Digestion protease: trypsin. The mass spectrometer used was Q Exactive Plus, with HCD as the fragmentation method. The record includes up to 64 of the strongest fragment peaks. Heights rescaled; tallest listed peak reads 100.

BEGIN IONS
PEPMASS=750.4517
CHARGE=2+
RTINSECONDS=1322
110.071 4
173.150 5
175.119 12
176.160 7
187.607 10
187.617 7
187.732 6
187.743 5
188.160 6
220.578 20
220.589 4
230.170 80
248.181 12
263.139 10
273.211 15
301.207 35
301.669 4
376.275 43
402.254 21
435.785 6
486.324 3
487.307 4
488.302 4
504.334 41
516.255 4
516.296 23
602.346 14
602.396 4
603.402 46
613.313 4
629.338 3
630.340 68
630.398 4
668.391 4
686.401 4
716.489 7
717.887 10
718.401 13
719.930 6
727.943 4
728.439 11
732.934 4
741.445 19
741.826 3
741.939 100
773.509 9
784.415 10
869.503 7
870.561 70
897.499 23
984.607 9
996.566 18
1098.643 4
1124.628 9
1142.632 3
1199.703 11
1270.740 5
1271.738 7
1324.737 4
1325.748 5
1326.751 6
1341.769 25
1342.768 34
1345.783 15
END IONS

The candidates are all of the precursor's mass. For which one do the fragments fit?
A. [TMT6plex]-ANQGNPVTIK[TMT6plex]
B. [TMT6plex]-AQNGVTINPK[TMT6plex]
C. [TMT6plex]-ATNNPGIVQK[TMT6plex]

C - [TMT6plex]-ATNNPGIVQK[TMT6plex]. Per candidate, the matched b and y ions number 4 for A, 4 for B and 18 for C.

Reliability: confident
Ions assigned: parent-NH3^2 at 741.939, intact tag at 230.170, y6 at 870.561, b4 at 630.340, y3 at 603.402, y1 at 376.275, y2 at 504.334, b1 at 301.207, b3 at 516.296, b7 at 897.499, b2 at 402.254, parent-H2O^2 at 741.445, b8 at 996.566, a1 at 273.211, a4 at 602.346, y9 at 1199.703, b6 at 784.415, y5 at 773.509, b9 at 1124.628, y7 at 984.607, a7 at 869.503, y4 at 716.489, y6^2 at 435.785, a3 at 488.302, y8 at 1098.643, y2-NH3 at 487.307, b4-NH3 at 613.313, y2-H2O at 486.324